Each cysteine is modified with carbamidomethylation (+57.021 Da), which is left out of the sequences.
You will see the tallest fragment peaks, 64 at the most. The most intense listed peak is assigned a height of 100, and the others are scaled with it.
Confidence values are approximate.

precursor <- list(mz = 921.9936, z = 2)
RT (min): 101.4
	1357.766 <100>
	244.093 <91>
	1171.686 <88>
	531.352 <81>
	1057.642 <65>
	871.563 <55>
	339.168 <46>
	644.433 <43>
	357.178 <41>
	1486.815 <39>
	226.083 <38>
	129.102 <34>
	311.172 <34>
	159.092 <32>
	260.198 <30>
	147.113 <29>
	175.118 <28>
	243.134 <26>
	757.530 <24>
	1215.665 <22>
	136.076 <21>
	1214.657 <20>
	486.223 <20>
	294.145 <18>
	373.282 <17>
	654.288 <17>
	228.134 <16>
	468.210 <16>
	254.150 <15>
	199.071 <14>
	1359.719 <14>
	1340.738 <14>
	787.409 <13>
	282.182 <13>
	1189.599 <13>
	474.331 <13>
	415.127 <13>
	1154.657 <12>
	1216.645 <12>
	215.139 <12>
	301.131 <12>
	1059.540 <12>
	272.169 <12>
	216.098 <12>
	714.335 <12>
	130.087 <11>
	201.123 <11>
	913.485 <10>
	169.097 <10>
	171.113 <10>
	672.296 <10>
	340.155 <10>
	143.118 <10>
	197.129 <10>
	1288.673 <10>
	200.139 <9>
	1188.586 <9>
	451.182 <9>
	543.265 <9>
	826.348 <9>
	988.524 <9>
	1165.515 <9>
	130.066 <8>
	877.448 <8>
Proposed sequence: ENLEWNWNLIGTILK (confident)
PTMs: none
Calculated monoisotopic mass: 1841.9676 Da
Error: +2.7 ppm
Intensity explained: 73%
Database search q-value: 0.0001
Protein's organism: Homo sapiens
Residues the ladder does not order: E1-N2, N8-L9
What each peak is:
	1357.766 <100> = y11
	244.093 <91> = b2
	1171.686 <88> = y10
	531.352 <81> = y5
	1057.642 <65> = y9
	871.563 <55> = y8
	339.168 <46> = b3-H2O
	644.433 <43> = y6
	357.178 <41> = b3
	1486.815 <39> = y12
	226.083 <38> = b2-H2O
	129.102 <34> = y1-H2O
	311.172 <34> = ?
	159.092 <32> = immonium W
	260.198 <30> = y2
	147.113 <29> = y1
	175.118 <28> = ?
	243.134 <26> = int(LE)
	757.530 <24> = ?
	1215.665 <22> = ?
	136.076 <21> = ?
	1214.657 <20> = ?
	486.223 <20> = b4
	294.145 <18> = ?
	373.282 <17> = y3
	654.288 <17> = b5-H2O
	228.134 <16> = int(NL)
	468.210 <16> = b4-H2O
	254.150 <15> = ?
	199.071 <14> = ?
	1359.719 <14> = ?
	1340.738 <14> = y11-NH3
	787.409 <13> = ?
	282.182 <13> = ?
	1189.599 <13> = ?
	474.331 <13> = y4
	415.127 <13> = ?
	1154.657 <12> = y10-NH3
	1216.645 <12> = ?
	215.139 <12> = int(TI)
	301.131 <12> = int(WN)
	1059.540 <12> = ?
	272.169 <12> = ?
	216.098 <12> = a2
	714.335 <12> = ?
	130.087 <11> = y1-NH3
	201.123 <11> = ?
	913.485 <10> = p-NH3^2
	169.097 <10> = ?
	171.113 <10> = int(IG)
	672.296 <10> = b5
	340.155 <10> = b3-NH3
	143.118 <10> = int(IG-CO)
	197.129 <10> = int(TI-H2O)
	1288.673 <10> = ?
	200.139 <9> = int(NL-CO)
	1188.586 <9> = ?
	451.182 <9> = ?
	543.265 <9> = ?
	826.348 <9> = ?
	988.524 <9> = ?
	1165.515 <9> = ?
	130.066 <8> = ?
	877.448 <8> = ?

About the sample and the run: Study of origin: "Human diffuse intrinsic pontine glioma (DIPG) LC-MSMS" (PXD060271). The sample was obtained from Homo sapiens. Conditions of this sample: material: cells; extract: anti-Flag immunoprecipitation. The proteins had been digested by trypsin. The instrument was Q Exactive HF, and the fragmentation method was HCD.